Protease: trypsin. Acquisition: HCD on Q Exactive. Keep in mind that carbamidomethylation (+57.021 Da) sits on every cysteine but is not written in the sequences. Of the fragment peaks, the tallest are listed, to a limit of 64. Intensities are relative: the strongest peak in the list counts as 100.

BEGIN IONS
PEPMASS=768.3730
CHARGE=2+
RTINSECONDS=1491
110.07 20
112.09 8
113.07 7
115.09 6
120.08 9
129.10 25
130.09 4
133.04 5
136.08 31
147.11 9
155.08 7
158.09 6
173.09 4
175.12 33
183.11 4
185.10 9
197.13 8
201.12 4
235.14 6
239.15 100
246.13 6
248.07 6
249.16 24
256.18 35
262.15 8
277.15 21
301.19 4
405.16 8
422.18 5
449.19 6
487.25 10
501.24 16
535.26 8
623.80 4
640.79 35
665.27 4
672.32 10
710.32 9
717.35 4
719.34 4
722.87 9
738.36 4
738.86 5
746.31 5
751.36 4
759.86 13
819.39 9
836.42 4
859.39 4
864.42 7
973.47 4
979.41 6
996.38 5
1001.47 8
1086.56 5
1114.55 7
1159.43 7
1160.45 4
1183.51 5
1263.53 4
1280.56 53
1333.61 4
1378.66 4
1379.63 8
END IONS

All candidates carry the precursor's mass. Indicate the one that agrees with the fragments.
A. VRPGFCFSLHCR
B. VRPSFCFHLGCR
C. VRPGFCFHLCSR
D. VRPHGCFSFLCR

Chosen: C (VRPGFCFHLCSR).

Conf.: almost certain
Peaks accounted for: 175.12 (y1+ +R) | 262.15 (y2+ +S) | 422.18 (y3+ +C) | 535.26 (y4+ +L) | 672.32 (y5+ +H) | 819.39 (y6+ +F) | 1183.51 (y9+ +GFC) | 1280.56 (y10+ +P) | 640.79 (y10++) | 256.18 (b2+ +VR) | 717.35 (b6+) | 864.42 (b7+ +F) | 1001.47 (b8+ +H) | 501.24 (b8++) | 1114.55 (b9+ +L) | 158.09 (y1-NH3+) | 405.16 (y3-NH3+) | 1263.53 (y10-NH3+) | 710.32 (y11-NH3++) | 239.15 (b2-NH3+) | 836.42 (a7+) | 973.47 (a8+) | 1086.56 (a9+) | 759.86 (prec-NH3++) | 155.08 (int PG) | 248.07 (int CS) | 110.07 (H immonium) | 112.09 (R-NH3 immonium) | 120.08 (F immonium) | 133.04 (C(cam) immonium)